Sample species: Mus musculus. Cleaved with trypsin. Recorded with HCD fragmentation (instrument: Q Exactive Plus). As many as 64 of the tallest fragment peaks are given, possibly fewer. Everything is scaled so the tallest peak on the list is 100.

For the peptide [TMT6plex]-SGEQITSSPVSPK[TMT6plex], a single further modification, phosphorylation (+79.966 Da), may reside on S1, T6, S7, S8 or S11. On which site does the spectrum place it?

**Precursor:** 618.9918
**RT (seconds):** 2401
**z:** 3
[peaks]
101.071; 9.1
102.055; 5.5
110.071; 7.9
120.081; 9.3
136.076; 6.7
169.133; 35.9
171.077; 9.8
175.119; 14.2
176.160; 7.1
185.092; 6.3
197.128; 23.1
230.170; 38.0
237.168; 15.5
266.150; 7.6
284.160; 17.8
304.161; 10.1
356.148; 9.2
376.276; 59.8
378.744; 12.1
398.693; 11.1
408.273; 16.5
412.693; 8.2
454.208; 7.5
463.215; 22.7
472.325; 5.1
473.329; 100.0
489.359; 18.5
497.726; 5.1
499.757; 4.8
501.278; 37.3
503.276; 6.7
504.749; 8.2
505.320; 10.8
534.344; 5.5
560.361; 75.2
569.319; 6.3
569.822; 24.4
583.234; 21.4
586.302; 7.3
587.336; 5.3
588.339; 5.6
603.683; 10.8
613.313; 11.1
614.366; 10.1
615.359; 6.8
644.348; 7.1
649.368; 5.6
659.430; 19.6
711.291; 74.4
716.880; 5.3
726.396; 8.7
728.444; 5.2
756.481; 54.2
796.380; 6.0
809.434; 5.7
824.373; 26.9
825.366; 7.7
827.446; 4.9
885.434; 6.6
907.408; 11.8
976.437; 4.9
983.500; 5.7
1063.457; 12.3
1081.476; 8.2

The modification resides on S1; written in full, [TMT6plex]-S[Phospho]GEQITSSPVSPK[TMT6plex]. Compatible with b3+ at 583.234, b4+ at 711.291 and b5+ at 824.373: S1. Not compatible: T6. There is a fit between b3+ at 583.234, b4+ at 711.291 and b5+ at 824.373 and S1, and none between b3+ at 583.234, b4+ at 711.291 and b5+ at 824.373 and S7. Checked against b3+ at 583.234, b4+ at 711.291 and b5+ at 824.373: S1 fits, no fit for S8.

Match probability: 0.99
Explained peaks: {"101.07": "imm(Q)", "102.06": "imm(E)", "169.13": "PV-CO internal", "185.09": "SP internal", "197.13": "PV internal", "230.17": "tag ion", "237.17": "y2++", "266.15": "SPV-H2O internal", "284.16": "SPV internal", "376.28": "y1+", "378.74": "y5++", "473.33": "y2+", "560.36": "y3+", "583.23": "b3+", "613.31": "precursor-NH3+++", "659.43": "y4+", "711.29": "b4+", "726.40": "b5-H3PO4+", "756.48": "y5+", "796.38": "a5+", "824.37": "b5+", "827.45": "b6-H3PO4+", "907.41": "b6-H2O+", "1081.48": "b8-H2O+"}